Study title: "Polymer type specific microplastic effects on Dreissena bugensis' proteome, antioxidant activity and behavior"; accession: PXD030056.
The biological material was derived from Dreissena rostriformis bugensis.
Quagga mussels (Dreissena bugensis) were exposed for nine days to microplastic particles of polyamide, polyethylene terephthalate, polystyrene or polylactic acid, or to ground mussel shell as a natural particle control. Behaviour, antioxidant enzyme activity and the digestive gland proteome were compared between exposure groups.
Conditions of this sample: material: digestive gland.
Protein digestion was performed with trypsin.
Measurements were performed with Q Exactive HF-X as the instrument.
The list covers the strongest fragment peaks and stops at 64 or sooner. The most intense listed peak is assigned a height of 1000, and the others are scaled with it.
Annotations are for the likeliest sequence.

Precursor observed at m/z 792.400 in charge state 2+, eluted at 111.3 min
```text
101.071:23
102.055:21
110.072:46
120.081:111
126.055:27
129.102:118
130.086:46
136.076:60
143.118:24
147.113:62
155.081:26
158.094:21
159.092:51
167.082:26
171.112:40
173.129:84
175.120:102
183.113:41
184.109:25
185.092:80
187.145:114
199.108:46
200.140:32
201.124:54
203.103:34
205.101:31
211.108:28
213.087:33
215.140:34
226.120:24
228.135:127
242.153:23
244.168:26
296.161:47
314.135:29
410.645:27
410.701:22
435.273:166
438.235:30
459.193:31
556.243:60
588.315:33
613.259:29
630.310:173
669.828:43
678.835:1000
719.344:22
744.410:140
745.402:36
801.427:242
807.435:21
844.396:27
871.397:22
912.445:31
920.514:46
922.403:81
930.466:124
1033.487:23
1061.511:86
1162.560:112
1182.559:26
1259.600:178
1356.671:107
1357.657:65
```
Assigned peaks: no assignments
Interpretation: not identified